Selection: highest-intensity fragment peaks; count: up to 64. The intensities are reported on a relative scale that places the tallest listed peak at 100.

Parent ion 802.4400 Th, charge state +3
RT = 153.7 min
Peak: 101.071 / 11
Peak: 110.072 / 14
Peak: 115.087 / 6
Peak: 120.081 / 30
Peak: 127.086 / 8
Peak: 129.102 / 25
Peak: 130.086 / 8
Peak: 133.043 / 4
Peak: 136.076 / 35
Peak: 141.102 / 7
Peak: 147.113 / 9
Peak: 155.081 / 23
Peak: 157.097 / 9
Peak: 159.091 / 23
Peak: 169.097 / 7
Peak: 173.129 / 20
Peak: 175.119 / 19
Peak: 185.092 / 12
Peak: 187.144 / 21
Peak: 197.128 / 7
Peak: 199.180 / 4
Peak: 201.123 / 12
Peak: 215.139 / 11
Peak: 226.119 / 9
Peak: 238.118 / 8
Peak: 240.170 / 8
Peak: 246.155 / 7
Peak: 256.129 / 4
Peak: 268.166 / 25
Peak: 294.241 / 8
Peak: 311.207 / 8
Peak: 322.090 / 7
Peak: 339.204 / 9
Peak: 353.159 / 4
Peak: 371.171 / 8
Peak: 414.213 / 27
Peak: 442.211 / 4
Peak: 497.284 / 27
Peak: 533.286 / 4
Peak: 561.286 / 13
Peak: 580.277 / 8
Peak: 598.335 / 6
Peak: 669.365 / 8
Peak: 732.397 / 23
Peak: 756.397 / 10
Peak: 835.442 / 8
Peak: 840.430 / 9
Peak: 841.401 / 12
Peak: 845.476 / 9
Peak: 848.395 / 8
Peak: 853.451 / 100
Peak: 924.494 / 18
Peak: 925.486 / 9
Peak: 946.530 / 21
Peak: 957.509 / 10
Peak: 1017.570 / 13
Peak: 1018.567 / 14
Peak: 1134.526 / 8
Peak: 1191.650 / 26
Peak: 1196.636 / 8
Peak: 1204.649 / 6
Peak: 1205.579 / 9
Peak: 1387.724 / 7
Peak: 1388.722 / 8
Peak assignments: y1 = 175.119, y5 = 497.284, y6 = 598.335, y7 = 669.365, y8 = 756.397, y9 = 853.451, y10 = 924.494, y13 = 1191.650, b3 = 414.213, b4 = 561.286, b8 = 957.509, y9-H2O = 835.442, b7-H2O = 840.430, b11-H2O = 1196.636, b14-H2O^2 = 732.397, a4 = 533.286, int. PG-CO = 127.086, int. AP-CO = 141.102, int. PG = 155.081, int. PS-CO = 157.097, int. AP = 169.097, int. VT-CO = 173.129, int. PS = 185.092, int. PV = 197.128, int. VT = 201.123, int. APG = 226.119, int. SAP-H2O = 238.118, int. SAP = 256.129, int. PGL = 268.166, int. APGL = 339.204, imm. H = 110.072, imm. F = 120.081, imm. Y = 136.076
Proposed peptides: {"YIHFPVTVVSAPGLAPSATPGAPR": "probable"}
Modifications: none
Bond coverage: 11 of 23
Source protein: Histone-lysine N-methyltransferase 2B (KMT2B, Q9UMN6)
Residues: 2034-2057
Taxon: Homo sapiens
Neutral mass: 2404.298 Da
Order taken from the database: Y1-H3, P5-V8, V9-A11, P12-L14, P20-P23

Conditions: The analysed material came from Homo sapiens. Recorded for this sample: strain: primary human umbilical vein endothelial cells (HUVEC); material: cells; extract: nuclear protein fraction; treatment: untreated control; method: Q Exactive, data-dependent label-free. The digestion used trypsin. Ion dissociation was performed by HCD.